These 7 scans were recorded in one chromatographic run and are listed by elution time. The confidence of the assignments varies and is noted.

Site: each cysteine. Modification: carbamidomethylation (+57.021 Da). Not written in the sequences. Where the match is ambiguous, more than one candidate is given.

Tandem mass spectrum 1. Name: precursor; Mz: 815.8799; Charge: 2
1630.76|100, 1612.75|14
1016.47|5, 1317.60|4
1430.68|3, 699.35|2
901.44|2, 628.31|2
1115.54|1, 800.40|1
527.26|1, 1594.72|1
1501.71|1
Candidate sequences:
1. EAIDSVDTTATSHQR	99%
PTMs: none
Cleavages seen: 10 of 14
Species: Periconia digitata
Identified fragments: y4 at 527.26 | y5 at 628.31 | y6 at 699.35 | y7 at 800.40 | y8 at 901.44 | y9 at 1016.47 | y10 at 1115.54 | y12 at 1317.60 | y13 at 1430.68 | y14 at 1501.71 | p at 1630.76

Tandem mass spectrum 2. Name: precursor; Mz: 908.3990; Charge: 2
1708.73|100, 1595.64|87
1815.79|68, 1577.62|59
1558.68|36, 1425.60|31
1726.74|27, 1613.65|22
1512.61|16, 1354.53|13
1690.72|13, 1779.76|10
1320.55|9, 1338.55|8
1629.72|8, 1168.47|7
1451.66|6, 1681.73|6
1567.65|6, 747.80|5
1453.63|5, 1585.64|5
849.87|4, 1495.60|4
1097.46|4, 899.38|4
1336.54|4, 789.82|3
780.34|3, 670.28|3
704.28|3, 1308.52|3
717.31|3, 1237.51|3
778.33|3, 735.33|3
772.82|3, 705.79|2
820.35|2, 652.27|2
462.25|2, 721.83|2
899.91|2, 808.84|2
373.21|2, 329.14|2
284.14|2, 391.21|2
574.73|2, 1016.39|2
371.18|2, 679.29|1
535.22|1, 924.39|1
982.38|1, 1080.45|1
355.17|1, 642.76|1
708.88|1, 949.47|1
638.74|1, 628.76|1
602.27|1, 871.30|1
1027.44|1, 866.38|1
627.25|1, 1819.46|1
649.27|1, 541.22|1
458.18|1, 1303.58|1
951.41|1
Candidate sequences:
1. DAAPGTGHAGSDTSEASTIA	85%
PTMs: none
Cleavages seen: 9 of 19
Species: Periconia digitata
Identified fragments: y4-H2O at 373.21 | y4 at 391.21 | y5 at 462.25 | b16-H2O²⁺ at 704.28 | b17-H2O²⁺ at 747.80 | b9 at 778.33 | p-H2O²⁺ at 899.38 | y14 at 1303.58 | b15-H2O at 1336.54 | b15 at 1354.53 | b16 at 1425.60 | b17 at 1512.61 | y17 at 1558.68 | b18-H2O at 1595.64 | b18 at 1613.65 | y18 at 1629.72 | b19-H2O at 1708.73 | b19 at 1726.74 | p at 1815.79

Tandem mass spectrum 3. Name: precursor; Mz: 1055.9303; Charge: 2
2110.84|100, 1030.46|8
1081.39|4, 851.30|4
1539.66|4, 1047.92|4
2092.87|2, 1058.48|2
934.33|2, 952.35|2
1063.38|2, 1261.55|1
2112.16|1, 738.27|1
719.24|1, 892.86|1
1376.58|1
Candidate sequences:
1. AEENEYDTEPNDEGEIEK	60%
Identified fragments: b6-NH3 at 719.24 | b7 at 851.30 | b8-H2O at 934.33 | b8 at 952.35 | y9 at 1030.46 | b9-H2O at 1063.38 | b9 at 1081.39

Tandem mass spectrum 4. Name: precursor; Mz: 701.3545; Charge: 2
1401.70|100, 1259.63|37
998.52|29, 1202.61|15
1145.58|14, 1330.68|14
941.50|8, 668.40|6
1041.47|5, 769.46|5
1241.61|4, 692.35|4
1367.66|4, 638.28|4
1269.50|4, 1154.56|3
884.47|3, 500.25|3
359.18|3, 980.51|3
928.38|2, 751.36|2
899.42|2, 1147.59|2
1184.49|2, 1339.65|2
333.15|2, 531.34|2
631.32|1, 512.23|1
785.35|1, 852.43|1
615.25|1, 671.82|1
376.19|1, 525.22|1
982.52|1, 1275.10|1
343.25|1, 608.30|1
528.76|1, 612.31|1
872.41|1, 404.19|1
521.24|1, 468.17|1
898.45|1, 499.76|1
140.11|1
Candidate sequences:
1. AAGGFGGDTHGLLTK	99%
PTMs: none
Cleavages seen: 13 of 14
Species: Periconia digitata
Identified fragments: a5 at 376.19 | b5 at 404.19 | y10²⁺ at 499.76 | b12-H2O²⁺ at 512.23 | b12²⁺ at 521.24 | y5 at 531.34 | b8-H2O at 615.25 | y6 at 668.40 | p-H2O²⁺ at 692.35 | y7 at 769.46 | y8 at 884.47 | b11 at 928.38 | y9 at 941.50 | y10-H2O at 980.51 | y10 at 998.52 | b12 at 1041.47 | y11 at 1145.58 | b13 at 1154.56 | y12 at 1202.61 | y13-H2O at 1241.61 | y13 at 1259.63 | y14 at 1330.68 | p at 1401.70

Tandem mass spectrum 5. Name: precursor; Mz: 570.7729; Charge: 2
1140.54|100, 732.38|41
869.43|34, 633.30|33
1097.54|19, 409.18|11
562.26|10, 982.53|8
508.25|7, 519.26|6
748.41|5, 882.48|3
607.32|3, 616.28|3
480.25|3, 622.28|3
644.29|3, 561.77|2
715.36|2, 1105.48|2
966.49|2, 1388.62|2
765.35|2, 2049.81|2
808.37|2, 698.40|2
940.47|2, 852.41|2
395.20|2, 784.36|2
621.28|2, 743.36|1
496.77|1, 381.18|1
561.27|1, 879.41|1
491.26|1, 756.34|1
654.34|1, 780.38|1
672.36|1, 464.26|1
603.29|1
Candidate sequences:
1. (carb)-DIHVNWTGR	75%
Identified fragments: a3 at 381.18 | b3 at 409.18 | int. IHVN at 464.26 | a4 at 480.25 | b4 at 508.25 | y4 at 519.26 | p-H2O²⁺ at 561.77 | p-NH3²⁺ at 562.26 | y5-NH3 at 616.28 | b5 at 622.28 | y5 at 633.30 | y6-NH3 at 715.36 | y6 at 732.38 | a6 at 780.38 | b6 at 808.37 | y7-NH3 at 852.41 | y7 at 869.43 | p at 1140.54

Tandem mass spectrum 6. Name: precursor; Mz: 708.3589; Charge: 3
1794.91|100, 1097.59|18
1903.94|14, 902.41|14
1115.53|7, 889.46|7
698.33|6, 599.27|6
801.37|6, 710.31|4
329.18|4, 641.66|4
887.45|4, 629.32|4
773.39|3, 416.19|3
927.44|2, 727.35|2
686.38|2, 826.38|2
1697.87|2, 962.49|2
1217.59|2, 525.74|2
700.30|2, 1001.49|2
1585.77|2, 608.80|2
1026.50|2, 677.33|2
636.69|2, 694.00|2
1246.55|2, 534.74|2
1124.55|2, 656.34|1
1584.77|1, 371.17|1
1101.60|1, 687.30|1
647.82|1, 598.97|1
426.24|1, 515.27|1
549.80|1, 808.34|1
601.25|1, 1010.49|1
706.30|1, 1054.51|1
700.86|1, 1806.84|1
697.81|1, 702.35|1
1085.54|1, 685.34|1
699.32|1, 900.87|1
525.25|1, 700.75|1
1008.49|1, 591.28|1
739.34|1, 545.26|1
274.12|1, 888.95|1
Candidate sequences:
1. SLQPLDGTDVPLNSSTHTLK	90%
PTMs: none
Cleavages seen: 9 of 19
Species: Periconia digitata
Identified fragments: b3 at 329.18 | b4 at 426.24 | y18³⁺ at 641.66 | y12-NH3²⁺ at 647.82 | y12²⁺ at 656.34 | y6 at 686.38 | p-H2O³⁺ at 702.35 | y8 at 887.45 | y17-H2O²⁺ at 888.95 | y17-NH3²⁺ at 889.46 | b9 at 927.44 | b10-H2O at 1008.49 | b10 at 1026.50 | y10 at 1097.59 | y15 at 1584.77 | y15 iso1 at 1585.77 | y16 at 1697.87 | y17 at 1794.91

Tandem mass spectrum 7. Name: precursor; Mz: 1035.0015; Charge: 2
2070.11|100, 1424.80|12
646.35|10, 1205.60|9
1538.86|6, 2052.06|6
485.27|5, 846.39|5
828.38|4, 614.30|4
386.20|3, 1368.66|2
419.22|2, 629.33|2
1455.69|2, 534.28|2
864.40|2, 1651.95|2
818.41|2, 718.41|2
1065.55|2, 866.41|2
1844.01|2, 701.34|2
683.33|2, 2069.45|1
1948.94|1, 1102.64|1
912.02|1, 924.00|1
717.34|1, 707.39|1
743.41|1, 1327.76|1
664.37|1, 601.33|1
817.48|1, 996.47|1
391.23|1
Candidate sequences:
1. SINAVESYPLEDFSAEAVK	90%
PTMs: none
Cleavages seen: 6 of 18
Species: Periconia digitata
Identified fragments: b4 at 386.20 | b5 at 485.27 | b6 at 614.30 | b7-H2O at 683.33 | b7 at 701.34 | b8-H2O at 846.39 | b8 at 864.40 | y8 at 866.41 | y11 at 1205.60 | y12 at 1368.66 | y13 at 1455.69

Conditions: Species of origin: Periconia digitata. Sample details: strain: Y3 (CNCM I-4278); material: mycelium. The protein sample was treated with trypsin for digestion. Measurements were performed with timsTOF Pro as the instrument.